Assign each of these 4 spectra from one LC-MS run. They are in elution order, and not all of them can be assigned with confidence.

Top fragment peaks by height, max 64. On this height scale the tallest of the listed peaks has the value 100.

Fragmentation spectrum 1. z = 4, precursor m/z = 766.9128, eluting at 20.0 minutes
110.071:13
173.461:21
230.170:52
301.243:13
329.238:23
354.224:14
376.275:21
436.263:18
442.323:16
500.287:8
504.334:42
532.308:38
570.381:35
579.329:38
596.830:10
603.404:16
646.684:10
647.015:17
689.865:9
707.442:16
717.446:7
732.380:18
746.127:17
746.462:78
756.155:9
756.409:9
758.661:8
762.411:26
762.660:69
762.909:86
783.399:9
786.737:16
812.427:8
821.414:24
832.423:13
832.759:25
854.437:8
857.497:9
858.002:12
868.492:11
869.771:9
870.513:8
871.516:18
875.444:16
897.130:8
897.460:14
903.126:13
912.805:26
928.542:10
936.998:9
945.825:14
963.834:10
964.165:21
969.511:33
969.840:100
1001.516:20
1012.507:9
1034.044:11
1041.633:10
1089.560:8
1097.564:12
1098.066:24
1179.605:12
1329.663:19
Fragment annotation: 376.275 (y1 +K[+229.1629]); 504.334 (y2 +Q); 603.404 (y3 +V); 717.446 (y4 +N); 871.516 (y6 +PG); 436.263 (y6++); 928.542 (y7 +G); 1041.633 (y8 +L); 596.830 (y9++ +E[+21.9819]); 689.865 (y11++ +GE); 868.492 (y12++ +K[+229.1629]); 579.329 (y12+++); 969.511 (y14++ +SD); 646.684 (y14+++); 1034.044 (y15++ +E); 1098.066 (y16++ +Q); 732.380 (y16+++); 1179.605 (y17++ +Y); 786.737 (y17+++); 832.423 (y18+++ +H); 912.805 (y20+++ +LQ); 329.238 (b1 +[+229.1629]-V); 442.323 (b2 +L); 570.381 (b3 +Q); 707.442 (b4 +H); 354.224 (b4++); 870.513 (b5 +Y); 1329.663 (b9); 936.998 (b12++ +K[+229.1629]GE); 1012.507 (b13++ +E[+21.9819]); 1097.564 (b15++ +LG); 783.399 (b17+++ +PG); 821.414 (b18+++ +N); 854.437 (b19+++ +V); 897.130 (b20+++ +Q); 1089.560 (y16-NH3++); 301.243 (a1); 762.411 (precursor-H2O++++); 762.660 (precursor-NH3++++); 110.071 (immonium H); 230.170 (whole tag); 647.015 (y14+++ 13C); 762.909 (precursor-NH3++++ 13C); 832.759 (y18+++ 13C); 897.460 (b20+++ 13C)
Suggested sequence: [+229.1629]-VLQHYQESDK[+229.1629]GEELGPGNVQK[+229.1629] with a sodium ion in place of a proton (+21.982 Da) (unlocalised) [90%]
Protein: Mitochondrial carrier homolog 2 (MTCH2, Q9Y6C9); Protein positions: 91-111

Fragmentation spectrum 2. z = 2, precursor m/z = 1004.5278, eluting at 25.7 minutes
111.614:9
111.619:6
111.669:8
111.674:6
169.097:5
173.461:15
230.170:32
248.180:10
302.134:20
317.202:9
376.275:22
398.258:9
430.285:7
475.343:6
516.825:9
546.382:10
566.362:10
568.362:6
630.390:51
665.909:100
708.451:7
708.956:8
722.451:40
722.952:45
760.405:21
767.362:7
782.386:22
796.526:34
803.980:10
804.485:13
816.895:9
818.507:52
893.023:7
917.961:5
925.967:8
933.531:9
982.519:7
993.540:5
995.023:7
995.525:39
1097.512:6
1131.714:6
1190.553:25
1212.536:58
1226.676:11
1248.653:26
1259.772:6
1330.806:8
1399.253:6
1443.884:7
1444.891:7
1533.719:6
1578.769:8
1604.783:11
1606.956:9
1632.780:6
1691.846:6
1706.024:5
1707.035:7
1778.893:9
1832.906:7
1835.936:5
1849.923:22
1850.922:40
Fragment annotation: 376.275 (y1 +K[+229.1629]); 475.343 (y2 +V); 546.382 (y3 +A); 796.526 (y5 +HL); 933.531 (y6 +D[+21.9819]); 1248.653 (y8 +WE); 1578.769 (y11 +TND); 1691.846 (y12 +L); 317.202 (b1 +[+229.1629]-S); 430.285 (b2 +L); 760.405 (b5 +TND); 1212.536 (b8 +WED[+21.9819]); 1533.719 (b11 +HLA); 767.362 (b11++); 1632.780 (b12 +V); 816.895 (b12++); 1604.783 (a12); 995.525 (precursor-H2O++); 230.170 (whole tag)
Suggested sequence: [+229.1629]-SLTNDWEDHLAVK[+229.1629] with a sodium ion in place of a proton (+21.982 Da) (unlocalised) [90%]

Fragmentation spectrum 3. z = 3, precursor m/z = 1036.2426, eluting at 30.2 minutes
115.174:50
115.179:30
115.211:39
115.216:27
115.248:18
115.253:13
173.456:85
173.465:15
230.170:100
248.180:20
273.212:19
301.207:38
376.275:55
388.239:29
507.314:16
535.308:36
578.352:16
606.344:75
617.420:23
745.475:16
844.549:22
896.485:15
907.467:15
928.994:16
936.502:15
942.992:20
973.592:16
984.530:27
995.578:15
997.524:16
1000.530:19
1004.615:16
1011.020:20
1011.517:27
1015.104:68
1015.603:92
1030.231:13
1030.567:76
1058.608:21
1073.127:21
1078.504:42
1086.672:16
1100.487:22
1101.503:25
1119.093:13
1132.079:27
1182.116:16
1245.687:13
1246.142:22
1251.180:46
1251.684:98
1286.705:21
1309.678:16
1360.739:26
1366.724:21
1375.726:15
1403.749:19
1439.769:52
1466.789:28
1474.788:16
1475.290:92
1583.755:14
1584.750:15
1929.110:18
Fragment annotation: none made
Suggested sequence: no peptide assigned

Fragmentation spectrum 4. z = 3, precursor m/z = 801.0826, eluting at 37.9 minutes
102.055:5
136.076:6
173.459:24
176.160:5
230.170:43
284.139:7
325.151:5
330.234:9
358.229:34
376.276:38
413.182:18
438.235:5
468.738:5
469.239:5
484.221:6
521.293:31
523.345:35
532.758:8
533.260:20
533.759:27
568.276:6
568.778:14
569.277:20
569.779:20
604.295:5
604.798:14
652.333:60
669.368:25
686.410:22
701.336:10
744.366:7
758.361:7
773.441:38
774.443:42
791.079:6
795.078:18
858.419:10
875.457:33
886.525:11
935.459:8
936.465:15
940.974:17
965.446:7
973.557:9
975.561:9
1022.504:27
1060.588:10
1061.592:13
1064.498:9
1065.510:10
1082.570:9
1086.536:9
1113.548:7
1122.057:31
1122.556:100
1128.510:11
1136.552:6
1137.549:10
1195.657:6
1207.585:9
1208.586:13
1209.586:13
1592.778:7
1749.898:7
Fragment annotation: none made
Suggested sequence: no reliable match

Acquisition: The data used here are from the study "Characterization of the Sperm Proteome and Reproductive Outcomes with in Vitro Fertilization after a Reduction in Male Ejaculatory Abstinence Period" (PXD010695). The sample is from Homo sapiens. The sample: material: sperm from semen; clinical group: normal. enzyme=trypsin. MS/MS on Orbitrap Fusion, fragmentation by HCD.